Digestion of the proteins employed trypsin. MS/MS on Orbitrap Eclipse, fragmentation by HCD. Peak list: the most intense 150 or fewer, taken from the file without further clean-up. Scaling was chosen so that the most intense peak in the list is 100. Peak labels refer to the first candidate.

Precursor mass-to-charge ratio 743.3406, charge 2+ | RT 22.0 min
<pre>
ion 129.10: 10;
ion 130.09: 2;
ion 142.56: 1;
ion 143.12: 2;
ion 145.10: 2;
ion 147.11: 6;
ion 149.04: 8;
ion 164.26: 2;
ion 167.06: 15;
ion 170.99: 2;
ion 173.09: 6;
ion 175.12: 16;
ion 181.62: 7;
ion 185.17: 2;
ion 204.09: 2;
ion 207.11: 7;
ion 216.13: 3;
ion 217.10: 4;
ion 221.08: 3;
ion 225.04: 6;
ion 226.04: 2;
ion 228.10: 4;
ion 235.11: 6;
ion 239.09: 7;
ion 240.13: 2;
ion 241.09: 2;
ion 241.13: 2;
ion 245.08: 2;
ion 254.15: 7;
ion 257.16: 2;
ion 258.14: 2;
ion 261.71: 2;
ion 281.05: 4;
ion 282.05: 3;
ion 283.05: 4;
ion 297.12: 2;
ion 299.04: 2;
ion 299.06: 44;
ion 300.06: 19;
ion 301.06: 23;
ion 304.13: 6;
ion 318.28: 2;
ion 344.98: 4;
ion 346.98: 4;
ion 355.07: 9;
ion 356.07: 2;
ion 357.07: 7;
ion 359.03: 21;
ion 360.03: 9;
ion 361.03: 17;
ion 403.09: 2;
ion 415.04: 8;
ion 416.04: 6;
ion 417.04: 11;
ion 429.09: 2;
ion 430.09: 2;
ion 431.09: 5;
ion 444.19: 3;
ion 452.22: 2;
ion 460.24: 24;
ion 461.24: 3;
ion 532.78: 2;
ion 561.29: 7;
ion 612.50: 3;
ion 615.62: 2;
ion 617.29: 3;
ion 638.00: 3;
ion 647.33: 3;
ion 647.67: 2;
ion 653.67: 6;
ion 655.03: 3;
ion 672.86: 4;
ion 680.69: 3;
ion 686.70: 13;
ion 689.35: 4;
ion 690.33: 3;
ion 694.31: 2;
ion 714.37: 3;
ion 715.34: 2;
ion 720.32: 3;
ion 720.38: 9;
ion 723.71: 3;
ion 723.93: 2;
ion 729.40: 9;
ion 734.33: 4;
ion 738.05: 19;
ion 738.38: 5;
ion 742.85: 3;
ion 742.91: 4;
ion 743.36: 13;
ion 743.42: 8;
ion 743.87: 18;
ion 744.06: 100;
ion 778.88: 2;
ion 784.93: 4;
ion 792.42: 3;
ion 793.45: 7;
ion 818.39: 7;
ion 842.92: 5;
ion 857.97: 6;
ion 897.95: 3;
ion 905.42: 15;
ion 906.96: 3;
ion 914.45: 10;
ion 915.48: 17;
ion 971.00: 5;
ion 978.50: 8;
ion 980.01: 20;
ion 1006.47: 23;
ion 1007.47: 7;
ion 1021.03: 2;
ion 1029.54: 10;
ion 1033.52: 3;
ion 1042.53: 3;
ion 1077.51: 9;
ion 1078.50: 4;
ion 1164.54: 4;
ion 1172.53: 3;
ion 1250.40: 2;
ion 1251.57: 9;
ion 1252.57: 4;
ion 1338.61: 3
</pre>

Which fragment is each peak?
ion	m/z
y1-H2O	129.10
y1-NH3	130.09
y1	147.11
a2	207.11
b2-H2O	217.10
b2	235.11
y2-H2O	258.14
b3-H2O	304.13
y4	460.24
y4 M+1	461.24
y5	561.29
y12-H2O++	617.29
y6	690.33
parent-H2O++	734.33
y7	818.39
y8	905.42
y9	1006.47
y9 M+1	1007.47
y10	1077.51
y10 M+1	1078.50
y11	1164.54
y12	1251.57
y12 M+1	1252.57
y13	1338.61

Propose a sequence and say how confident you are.
FSSSATSQETPSEK (prob. 99%)

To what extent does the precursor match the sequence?
The calculated value is m/z 743.3388, and the resulting error is +2.4 ppm.

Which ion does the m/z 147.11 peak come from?
The ion y1 gives the peak at m/z 147.11; it corresponds to the last residue (K), charge 1+.

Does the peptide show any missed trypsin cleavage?
Count: 0.